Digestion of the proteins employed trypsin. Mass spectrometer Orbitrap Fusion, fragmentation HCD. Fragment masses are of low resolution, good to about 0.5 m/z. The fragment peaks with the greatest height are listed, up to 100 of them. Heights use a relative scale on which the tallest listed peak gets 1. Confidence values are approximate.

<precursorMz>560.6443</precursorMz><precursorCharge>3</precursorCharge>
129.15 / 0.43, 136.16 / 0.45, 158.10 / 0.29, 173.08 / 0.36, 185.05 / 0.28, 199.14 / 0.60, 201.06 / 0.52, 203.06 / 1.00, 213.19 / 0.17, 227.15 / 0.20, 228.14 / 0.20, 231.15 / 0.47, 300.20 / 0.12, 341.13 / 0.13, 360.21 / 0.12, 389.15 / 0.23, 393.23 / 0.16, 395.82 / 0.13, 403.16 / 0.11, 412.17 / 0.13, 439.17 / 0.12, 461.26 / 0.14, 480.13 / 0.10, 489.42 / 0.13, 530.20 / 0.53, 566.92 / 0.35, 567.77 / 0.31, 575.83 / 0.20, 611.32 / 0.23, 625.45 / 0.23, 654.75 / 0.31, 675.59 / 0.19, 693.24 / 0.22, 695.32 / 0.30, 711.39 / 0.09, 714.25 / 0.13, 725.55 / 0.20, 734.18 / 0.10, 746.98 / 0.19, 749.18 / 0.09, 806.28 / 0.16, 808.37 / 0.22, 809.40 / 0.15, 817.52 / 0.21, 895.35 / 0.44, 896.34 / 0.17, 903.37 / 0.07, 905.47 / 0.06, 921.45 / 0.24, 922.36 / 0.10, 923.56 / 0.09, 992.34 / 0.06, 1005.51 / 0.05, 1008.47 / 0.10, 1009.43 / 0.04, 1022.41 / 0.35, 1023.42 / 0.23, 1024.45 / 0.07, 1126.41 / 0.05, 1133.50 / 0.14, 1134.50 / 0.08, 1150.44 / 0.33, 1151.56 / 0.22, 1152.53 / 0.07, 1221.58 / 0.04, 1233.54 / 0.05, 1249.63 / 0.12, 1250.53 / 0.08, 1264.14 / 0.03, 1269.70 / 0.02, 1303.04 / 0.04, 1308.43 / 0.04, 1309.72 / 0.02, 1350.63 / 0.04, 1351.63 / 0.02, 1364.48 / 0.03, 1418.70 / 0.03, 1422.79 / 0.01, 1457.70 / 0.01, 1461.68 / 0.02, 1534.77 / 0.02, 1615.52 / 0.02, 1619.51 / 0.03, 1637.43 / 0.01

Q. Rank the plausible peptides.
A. MVVTVQTDLYGIGKR, almost certain

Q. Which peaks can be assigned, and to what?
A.
203.06 → a2
530.20 → y5 or b5
231.15 → b2
136.16 → immonium Y
566.92 → b10-H2O^2 or y10-H2O^2
1022.41 → y9
1150.44 → b10 or y10
921.45 → y8
1023.42 → y9 isotope
625.45 → y11^2
693.24 → y6
575.83 → y10^2 or b10^2
725.55 → y13^2
675.59 → y12^2
806.28 → y7
461.26 → y8^2
360.21 → y3
1249.63 → y11
403.16 → a4
922.36 → y8 isotope
1250.53 → y11 isotope
903.37 → y8-H2O
1005.51 → y9-NH3
1350.63 → y12
1351.63 → y12 isotope

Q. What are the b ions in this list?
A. b2.